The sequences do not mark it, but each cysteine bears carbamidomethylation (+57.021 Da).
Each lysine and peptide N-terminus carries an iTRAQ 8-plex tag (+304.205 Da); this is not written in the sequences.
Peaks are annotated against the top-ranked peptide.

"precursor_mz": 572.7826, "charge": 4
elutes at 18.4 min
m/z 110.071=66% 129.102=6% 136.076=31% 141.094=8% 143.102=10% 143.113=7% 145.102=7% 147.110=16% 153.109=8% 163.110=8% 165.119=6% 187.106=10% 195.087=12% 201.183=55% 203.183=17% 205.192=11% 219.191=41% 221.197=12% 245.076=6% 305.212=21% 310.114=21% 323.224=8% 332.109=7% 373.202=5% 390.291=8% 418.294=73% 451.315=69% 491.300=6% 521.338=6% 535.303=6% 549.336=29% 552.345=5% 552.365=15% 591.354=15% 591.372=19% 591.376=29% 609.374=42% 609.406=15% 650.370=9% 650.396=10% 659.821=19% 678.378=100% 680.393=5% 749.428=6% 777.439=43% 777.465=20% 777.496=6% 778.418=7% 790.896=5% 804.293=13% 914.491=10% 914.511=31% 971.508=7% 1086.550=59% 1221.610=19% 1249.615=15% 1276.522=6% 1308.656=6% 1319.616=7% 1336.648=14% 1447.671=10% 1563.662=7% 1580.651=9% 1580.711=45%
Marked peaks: y1 at 451.315, y2 at 552.365, b1 at 418.294, b2 at 549.336, b3 at 678.378, b4 at 777.439, b5 at 914.511, b7 at 1086.550, b8 at 1249.615, b9 at 1336.648, b11 at 1580.711, y3-18 at 591.376, b9-18^2+ at 659.821, b10-18 at 1447.671, a2 at 521.338, a9 at 1308.656, internal HG at 195.087, internal ED at 245.076, internal HGD at 310.114, internal SED at 332.109, imm(H) at 110.071, imm(Y) at 136.076, intact tag at 305.212
Putative peptide: LMEVHGDYSEDVGTK
ID confidence: 0.99
Mass error: -26.3 ppm
Bonds covered: 11 of 14
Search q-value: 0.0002
From protein: Small ribosomal subunit protein eS1 (Ahy_A05g024953, A0A444Z7M9)
Location: 228-242
Organism: Arachis hypogaea
Observed mass: 2287.101 Da
Residues the ladder does not order: G6-D7, E10-D11, V12-G13

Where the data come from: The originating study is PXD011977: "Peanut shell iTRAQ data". Sample source (organism): Arachis hypogaea. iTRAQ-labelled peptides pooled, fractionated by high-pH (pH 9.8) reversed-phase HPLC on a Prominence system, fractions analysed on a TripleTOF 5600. Conditions of this sample: run type: fraction series; material: shell; extract: high-pH reversed-phase peptide fraction; itraq channels: mixed treatment conditions. Protease: trypsin. The mass spectrometer used for acquisition was TripleTOF 5600.